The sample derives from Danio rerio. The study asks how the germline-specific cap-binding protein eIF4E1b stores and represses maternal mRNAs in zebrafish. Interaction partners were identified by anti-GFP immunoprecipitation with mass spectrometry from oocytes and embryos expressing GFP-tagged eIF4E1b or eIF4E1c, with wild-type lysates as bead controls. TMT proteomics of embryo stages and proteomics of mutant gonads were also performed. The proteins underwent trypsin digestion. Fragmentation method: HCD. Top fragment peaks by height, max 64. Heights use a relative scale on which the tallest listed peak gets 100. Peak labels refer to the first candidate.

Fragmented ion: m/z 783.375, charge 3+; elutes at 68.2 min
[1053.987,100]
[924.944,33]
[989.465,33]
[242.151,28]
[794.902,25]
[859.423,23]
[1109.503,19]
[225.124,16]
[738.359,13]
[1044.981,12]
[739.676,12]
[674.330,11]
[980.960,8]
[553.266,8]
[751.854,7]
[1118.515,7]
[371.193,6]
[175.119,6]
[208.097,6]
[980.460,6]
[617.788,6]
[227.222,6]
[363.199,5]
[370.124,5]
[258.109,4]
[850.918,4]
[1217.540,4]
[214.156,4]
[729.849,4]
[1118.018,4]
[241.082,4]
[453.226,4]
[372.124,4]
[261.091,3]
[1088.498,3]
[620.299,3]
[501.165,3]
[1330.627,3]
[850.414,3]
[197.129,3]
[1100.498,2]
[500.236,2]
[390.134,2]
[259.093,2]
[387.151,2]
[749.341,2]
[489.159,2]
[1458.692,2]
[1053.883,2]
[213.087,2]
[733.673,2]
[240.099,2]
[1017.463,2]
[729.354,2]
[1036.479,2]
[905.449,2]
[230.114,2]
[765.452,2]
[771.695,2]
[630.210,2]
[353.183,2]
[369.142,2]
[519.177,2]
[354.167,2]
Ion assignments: 175.119 = y1 +R, 363.199 = y3 +TS, 620.299 = y5 +QE, 749.341 = y6 +E, 905.449 = y7 +R, 453.226 = y7^2+, 553.266 = y9^2+ +AE, 617.788 = y10^2+ +E, 674.330 = y11^2+ +L, 738.359 = y12^2+ +Q, 794.902 = y13^2+ +L, 859.423 = y14^2+ +E, 924.944 = y15^2+ +M, 989.465 = y16^2+ +E, 1053.987 = y17^2+ +E, 1118.018 = y18^2+ +Q, 242.151 = b2 +LQ, 371.193 = b3 +E, 500.236 = b4 +E, 1017.463 = y8-NH3, 1088.498 = y9-NH3, 1217.540 = y10-NH3, 1330.627 = y11-NH3, 1458.692 = y12-NH3, 729.354 = y12-H2O^2+, 729.849 = y12-NH3^2+, 850.414 = y14-H2O^2+, 980.460 = y16-H2O^2+, 980.960 = y16-NH3^2+, 1044.981 = y17-H2O^2+, 1109.503 = y18-NH3^2+, 225.124 = b2-NH3, 353.183 = b3-H2O, 354.167 = b3-NH3, 214.156 = a2, 230.114 = internal QE-CO, 240.099 = internal QE-H2O, 241.082 = internal EE-H2O, 258.109 = internal QE, 259.093 = internal EE, 261.091 = internal EM, 369.142 = internal QEE-H2O, 372.124 = internal EEM-H2O, 387.151 = internal QEE, 390.134 = internal EEM, 519.177 = internal EEME, 850.918 = y14-H2O^2+ iso1, 1118.515 = y18^2+ iso1
Candidate: LQEEMELQLEAEREQETSR - 0.99
Mods: none
Molecular formula: C95H158N28O39S
Explained intensity: 88%
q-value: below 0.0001
Protein match: Unconventional myosin-VI (myo6a, A0A8M9PH95)
Protein's organism: Danio rerio
Neutral mass: 2347.103 Da
Order not fixed by the main ion series: A11-E12, Q15-E16, T17-S18